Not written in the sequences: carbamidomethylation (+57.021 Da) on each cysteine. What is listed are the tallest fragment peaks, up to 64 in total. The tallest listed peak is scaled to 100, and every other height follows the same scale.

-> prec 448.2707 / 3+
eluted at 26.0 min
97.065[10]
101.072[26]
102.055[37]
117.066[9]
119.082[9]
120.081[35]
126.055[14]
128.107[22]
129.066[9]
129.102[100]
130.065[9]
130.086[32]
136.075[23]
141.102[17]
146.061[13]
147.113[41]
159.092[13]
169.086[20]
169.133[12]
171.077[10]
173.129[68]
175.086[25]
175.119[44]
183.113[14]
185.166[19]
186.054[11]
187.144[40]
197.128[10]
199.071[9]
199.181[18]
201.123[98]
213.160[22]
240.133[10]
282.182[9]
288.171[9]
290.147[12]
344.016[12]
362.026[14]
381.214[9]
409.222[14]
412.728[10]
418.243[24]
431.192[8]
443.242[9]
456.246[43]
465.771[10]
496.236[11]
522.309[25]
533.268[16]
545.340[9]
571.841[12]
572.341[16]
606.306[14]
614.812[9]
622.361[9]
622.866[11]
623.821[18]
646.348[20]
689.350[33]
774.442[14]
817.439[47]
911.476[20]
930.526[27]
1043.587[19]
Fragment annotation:
y1-H2O 129.102
b2 201.123
a2 173.129
y7 817.439
y1 147.113
immonium E 102.055
y6 689.350
y1-NH3 130.086
y8 930.526
immonium Q 101.072
y9++ 522.309
y10++ M+1 572.341
y7++ 409.222
b2-H2O 183.113
y10++ 571.841
y11++ M+1 622.866
y8++ 465.771
y11++ 622.361
b3-H2O 282.182
Candidate: VTVLIKDIQGEK
Est. probability: 0.99
Competing matches: none
Formula: C60H107N15O19 | Calculated mass: 1341.7868 Da | Explained intensity: 46% | Bonds covered: 7 of 11 | Protein: 4-hydroxy-3-methylbut-2-enyl diphosphate reductase (ispH, B0MJ43) | Residues: 519-530

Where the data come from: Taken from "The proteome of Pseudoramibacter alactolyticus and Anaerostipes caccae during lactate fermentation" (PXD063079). Species in the dataset: Anaerostipes caccae and Pseudoramibacter alactolyticus. Sample details: material: cells; time: mid-exponential phase. Digestion: trypsin. Spectra from Q Exactive, fragmentation method HCD.